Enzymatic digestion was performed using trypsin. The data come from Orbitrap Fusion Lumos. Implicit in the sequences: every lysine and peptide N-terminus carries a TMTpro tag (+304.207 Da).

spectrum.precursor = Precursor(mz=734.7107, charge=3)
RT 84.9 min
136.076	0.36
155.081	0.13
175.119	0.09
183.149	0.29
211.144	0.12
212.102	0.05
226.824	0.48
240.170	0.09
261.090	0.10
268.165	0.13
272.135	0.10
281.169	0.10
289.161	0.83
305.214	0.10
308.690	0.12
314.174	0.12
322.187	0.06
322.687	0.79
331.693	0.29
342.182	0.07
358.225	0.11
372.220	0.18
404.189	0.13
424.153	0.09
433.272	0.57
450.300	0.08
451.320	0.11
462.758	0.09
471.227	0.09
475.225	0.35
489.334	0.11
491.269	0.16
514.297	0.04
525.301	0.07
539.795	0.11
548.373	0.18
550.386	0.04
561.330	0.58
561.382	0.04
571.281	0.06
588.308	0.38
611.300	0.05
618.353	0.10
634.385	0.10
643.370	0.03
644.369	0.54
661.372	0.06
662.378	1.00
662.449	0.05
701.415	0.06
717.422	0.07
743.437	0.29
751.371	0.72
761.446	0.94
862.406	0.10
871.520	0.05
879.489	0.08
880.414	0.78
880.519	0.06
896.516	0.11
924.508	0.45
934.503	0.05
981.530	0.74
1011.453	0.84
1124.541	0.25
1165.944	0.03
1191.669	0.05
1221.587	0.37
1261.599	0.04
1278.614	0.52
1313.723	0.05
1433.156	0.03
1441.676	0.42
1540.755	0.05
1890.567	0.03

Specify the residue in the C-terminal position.
Arginine (R).

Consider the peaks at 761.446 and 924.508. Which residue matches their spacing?
Gap of 163.062 observed, consistent with residue mass 163.063 for tyrosine (Y).

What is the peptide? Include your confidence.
{"QQTVYGPLMEYIADNR": "99%"}

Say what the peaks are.
136.076 imm Y
155.081 int GP
175.119 y1
183.149 int PL-28
211.144 int PL
261.090 int ME
268.165 int GPL
272.135 y2-17
289.161 y2
305.214 intact tag
342.182 int PLM
404.189 y3
424.153 int MEY
433.272 b1
471.227 int PLME
475.225 y4
561.330 b2
571.281 y5-17
588.308 y5
611.300 y10^2
634.385 a3
644.369 b3-18
662.378 b3
743.437 b4-18
751.371 y6
761.446 b4
862.406 y7-18
880.414 y7
896.516 a5
924.508 b5
981.530 b6
1011.453 y8
1124.541 y9
1191.669 b8
1221.587 y10
1278.614 y11
1441.676 y12
1540.755 y13

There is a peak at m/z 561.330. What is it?
Peak at m/z 561.330, assigned b2: the first 2 residues (QQ), charge 1+.

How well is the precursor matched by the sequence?
m/z (calc) = 734.7110; error = -0.4 ppm.